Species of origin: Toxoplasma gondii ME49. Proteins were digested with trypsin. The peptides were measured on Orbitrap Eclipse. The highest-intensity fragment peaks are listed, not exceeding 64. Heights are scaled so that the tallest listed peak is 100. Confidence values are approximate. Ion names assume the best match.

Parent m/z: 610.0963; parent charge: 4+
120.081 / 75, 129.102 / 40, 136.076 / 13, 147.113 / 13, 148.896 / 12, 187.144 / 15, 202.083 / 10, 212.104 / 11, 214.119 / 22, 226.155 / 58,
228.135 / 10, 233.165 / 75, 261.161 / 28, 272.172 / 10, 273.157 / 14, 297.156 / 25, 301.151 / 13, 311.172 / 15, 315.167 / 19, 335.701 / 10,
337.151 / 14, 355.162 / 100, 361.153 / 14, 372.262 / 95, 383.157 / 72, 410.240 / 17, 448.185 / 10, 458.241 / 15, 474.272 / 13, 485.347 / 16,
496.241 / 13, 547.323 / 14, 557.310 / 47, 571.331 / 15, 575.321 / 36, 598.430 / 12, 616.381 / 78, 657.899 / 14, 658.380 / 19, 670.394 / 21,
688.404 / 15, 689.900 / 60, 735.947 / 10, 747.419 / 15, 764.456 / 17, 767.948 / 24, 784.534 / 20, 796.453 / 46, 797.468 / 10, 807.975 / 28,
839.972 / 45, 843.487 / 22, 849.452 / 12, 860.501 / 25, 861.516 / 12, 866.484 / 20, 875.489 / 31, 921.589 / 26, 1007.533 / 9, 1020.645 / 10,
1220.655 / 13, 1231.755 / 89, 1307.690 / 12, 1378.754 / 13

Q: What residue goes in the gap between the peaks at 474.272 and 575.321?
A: The two peaks differ by 101.049; this matches threonine (T), residue mass 101.048.

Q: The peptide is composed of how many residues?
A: The peptide has 24 residues.

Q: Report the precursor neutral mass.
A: Neutral mass = 4 × (m/z − 1.00728) = 2436.356 Da.

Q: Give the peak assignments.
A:
m/z 147.113: y1
m/z 372.262: y3
m/z 485.347: y4
m/z 598.430: y5
m/z 784.534: y7
m/z 921.589: y8
m/z 1231.755: y11
m/z 616.381: y11^2
m/z 689.900: y12^2
m/z 767.948: y14^2
m/z 796.453: y15^2
m/z 839.972: y16^2
m/z 875.489: y17^2
m/z 261.161: b2
m/z 474.272: b5
m/z 575.321: b6
m/z 688.404: b7
m/z 129.102: y1-18
m/z 657.899: y12-64^2
m/z 735.947: y14-64^2
m/z 764.456: y15-64^2
m/z 807.975: y16-64^2
m/z 843.487: y17-64^2
m/z 866.484: y17-18^2
m/z 557.310: b6-18
m/z 670.394: b7-18
m/z 233.165: a2
m/z 547.323: a6
m/z 202.083: internal SGG
m/z 212.104: internal PN
m/z 214.119: internal NV
m/z 226.155: internal PK
m/z 228.135: internal LGG
m/z 301.151: internal SGGV
m/z 311.172: internal PNV
m/z 315.167: internal GGVT
m/z 361.153: internal GGVM(+15.99)
m/z 120.081: immonium F

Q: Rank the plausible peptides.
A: {"FLGGVTIASGGVM(+15.99)PNVHSVLLPKK": "99%"}

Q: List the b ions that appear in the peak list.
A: b2, b5, b6 and b7.

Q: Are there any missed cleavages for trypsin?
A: Uncut after K23; total 1.

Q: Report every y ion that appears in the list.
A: y1, y3, y4, y5, y7, y8, y11, y12, y14, y15, y16 and y17.

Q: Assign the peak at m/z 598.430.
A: At m/z 598.430 the ion is y5, which denotes the last 5 residues (LLPKK), charge 1+.